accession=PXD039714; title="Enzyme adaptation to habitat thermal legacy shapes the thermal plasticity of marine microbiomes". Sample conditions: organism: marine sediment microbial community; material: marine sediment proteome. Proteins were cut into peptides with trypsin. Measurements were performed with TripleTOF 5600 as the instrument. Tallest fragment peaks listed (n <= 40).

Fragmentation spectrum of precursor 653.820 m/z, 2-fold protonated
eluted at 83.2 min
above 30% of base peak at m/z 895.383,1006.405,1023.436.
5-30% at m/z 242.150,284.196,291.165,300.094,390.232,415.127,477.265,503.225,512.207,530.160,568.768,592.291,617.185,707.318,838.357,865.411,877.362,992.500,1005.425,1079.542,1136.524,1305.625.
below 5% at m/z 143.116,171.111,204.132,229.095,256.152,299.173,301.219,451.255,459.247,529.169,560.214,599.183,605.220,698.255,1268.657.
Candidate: GLIQGMDDSVSGK
Assignment confidence: 0.99
Mods: none
Molecular formula: C53H91N15O21S
Calculated monoisotopic mass: 1305.6235 Da
Cleavages seen: 10 of 12
Order not shown by the fragments: G1-L2, G12-K13
Matched peaks:
- 143.12: a2
- 171.11: b2
- 204.13: y2
- 242.15: internal IQ
- 284.20: b3
- 291.17: y3
- 390.23: y4
- 477.27: y5
- 568.77: y11^2
- 592.29: y6
- 707.32: y7
- 838.36: y8
- 877.36: y9-H2O
- 895.38: y9
- 1005.43: y10-H2O
- 1006.41: y10-NH3
- 1023.44: y10
- 1136.52: y11